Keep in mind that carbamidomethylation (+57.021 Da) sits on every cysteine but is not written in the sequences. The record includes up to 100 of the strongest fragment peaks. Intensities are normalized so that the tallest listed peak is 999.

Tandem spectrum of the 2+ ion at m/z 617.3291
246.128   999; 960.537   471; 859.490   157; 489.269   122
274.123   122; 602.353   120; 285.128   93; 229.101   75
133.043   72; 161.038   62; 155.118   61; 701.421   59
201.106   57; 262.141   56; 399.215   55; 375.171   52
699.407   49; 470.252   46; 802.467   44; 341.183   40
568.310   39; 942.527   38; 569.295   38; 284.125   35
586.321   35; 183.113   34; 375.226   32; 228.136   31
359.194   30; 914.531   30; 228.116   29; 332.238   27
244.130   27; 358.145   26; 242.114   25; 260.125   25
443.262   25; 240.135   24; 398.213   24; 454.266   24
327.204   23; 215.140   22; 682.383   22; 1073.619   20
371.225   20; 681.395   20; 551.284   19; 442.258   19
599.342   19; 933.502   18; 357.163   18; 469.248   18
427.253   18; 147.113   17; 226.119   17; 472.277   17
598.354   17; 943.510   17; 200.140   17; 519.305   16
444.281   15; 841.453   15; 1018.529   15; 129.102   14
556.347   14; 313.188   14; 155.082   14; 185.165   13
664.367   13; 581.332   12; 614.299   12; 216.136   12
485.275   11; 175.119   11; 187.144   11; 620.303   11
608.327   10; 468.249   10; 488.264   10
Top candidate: CITGTVLNIS(fo)K, probability 90%
Calculated monoisotopic mass: 1232.6435 Da; Precursor error: +0.1 ppm; Share of listed intensity explained: 66%; Cleavages seen: 10 of 10; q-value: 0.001; From protein: Ribosomal L1 domain-containing protein 1 (Rsl1d1, Q8BVY0); Position in protein: 196-206; Protein's organism: Mus musculus; Neutral mass: 1232.644 Da
Explained peaks:
a(2)	246.13
y(9)	960.54
y(8)	859.49
y(4)	489.27
b(2)	274.12
y(5)	602.35
a(1)	133.04
y(6)	701.42
y(2)	262.14
b(3)	375.17
y(7)	802.47
y(9)-H2O	942.53
y(3)	375.23
int LN	228.14
int TGTV	359.19
y(2)-H2O	244.13
int TGT-H2O	242.11
int TGT	260.13
int VLN	327.20
int IT	215.14
y(10)	1073.62
b(3)-H2O	357.16
y(1)	147.11
y(9)-NH3	943.51
int LN-CO	200.14
y(1)-H2O	129.10
b(6)-H2O	614.30
int IT-CO	187.14
precursor-H2O++	608.33

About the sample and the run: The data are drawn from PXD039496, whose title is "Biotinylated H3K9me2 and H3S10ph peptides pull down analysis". Species of origin: Mus musculus. Sample conditions: strain: EGFP-SSC cell line; material: spermatogonial stem cell lysate; treatment: H3K9me2 peptide bait; time: 48 h differentiation co-culture; extract: biotin-streptavidin peptide pull-down, on-bead digest. Peptides were produced with trypsin as the protease. For these measurements the instrument was Orbitrap Fusion Lumos. Fragment peaks have been charge-reduced to 1+ wherever their charge could be determined.